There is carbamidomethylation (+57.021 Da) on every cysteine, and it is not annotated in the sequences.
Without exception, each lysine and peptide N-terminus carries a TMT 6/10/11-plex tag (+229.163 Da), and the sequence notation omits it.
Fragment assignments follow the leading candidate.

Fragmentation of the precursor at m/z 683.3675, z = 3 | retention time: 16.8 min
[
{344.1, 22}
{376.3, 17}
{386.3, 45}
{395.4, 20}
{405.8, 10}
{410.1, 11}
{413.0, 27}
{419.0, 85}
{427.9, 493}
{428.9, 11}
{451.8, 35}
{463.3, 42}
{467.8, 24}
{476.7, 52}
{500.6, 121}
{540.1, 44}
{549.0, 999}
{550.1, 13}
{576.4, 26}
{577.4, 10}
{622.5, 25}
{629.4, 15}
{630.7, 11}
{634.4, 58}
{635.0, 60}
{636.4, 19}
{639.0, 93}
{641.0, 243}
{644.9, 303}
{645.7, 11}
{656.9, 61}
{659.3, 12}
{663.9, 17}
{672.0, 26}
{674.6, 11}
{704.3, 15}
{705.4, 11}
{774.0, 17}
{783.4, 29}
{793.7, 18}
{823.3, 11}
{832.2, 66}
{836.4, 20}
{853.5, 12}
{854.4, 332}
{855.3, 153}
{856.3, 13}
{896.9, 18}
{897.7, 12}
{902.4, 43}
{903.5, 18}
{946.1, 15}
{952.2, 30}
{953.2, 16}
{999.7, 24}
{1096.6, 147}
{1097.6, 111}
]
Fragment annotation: 549.0 is y8++, 427.9 is b6-H3PO4++, 854.4 is b6-H3PO4, 855.3 is b6-H3PO4 isotope, 1096.6 is y8, 500.6 is y7++, 1097.6 is y8 isotope, 639.0 is y9++, 832.2 is y13++, 902.4 is y6, 463.3 is y2, 451.8 is y6++, 576.4 is y3, 622.5 is b9++, 999.7 is y7, 903.5 is y6 isotope, 577.4 is y3 isotope
Peptide candidates: {"RPSNST[Phospho]PPPTQLSK": "50%", "RPSNS[Phospho]TPPPTQLSK": "25%", "RPS[Phospho]NSTPPPTQLSK": "20%"}
The peaks do not settle the modification site.
Measured neutral mass: 2047.081 Da

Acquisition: The material is from Homo sapiens. Experimental condition: strain: HEK293T; material: cells; extract: phosphopeptide enrichment (Fe-NTA); fraction: 6. Peptides were generated by digestion with trypsin. The peptide ions were fragmented by CID; the mass spectrometer was Orbitrap Fusion Lumos. MS2 resolution: low (0.5 m/z tolerance).